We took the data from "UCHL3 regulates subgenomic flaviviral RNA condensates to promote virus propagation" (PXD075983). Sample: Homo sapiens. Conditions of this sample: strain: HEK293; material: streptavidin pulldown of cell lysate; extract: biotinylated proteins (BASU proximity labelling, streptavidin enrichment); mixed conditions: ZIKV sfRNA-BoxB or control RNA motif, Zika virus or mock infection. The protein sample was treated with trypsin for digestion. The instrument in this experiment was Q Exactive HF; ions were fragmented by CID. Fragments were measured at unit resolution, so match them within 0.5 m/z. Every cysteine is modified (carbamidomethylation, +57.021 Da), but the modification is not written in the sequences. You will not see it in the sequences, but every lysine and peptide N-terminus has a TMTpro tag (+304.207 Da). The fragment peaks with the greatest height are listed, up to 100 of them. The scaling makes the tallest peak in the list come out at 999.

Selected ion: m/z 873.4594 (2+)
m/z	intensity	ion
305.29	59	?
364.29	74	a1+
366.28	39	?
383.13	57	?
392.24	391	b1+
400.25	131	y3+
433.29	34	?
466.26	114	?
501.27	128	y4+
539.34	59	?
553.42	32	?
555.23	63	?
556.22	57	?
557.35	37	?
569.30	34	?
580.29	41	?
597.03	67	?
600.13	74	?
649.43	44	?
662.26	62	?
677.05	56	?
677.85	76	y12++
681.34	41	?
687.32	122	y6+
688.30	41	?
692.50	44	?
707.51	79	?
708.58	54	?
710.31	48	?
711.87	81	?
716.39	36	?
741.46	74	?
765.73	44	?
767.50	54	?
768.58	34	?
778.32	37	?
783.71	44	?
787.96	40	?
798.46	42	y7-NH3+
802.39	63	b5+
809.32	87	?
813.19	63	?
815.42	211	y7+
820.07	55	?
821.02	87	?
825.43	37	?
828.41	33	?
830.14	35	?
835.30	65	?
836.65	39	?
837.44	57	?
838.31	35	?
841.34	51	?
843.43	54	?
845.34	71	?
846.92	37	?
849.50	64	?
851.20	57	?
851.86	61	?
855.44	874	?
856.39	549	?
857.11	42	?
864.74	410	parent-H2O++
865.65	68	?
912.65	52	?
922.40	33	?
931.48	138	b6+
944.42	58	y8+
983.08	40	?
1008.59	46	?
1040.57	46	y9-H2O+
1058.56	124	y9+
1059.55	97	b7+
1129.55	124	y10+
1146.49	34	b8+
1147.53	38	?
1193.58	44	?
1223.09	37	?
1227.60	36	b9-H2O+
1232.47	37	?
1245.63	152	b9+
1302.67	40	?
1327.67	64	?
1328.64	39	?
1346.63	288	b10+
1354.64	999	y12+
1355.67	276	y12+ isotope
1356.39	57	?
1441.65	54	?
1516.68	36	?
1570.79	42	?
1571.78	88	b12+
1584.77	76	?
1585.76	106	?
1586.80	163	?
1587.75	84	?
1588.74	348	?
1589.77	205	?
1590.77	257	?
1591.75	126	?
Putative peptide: SPQANEQSVTPQR (99%)
Elemental formula: C66[13C]7H121N21[15N]2O26; Matched intensity: 40%; Taxon: Homo sapiens; Observed mass: 1744.904 Da; Termini: one end was not made by the enzyme; Order taken from the database: P2-Q3, P11-Q12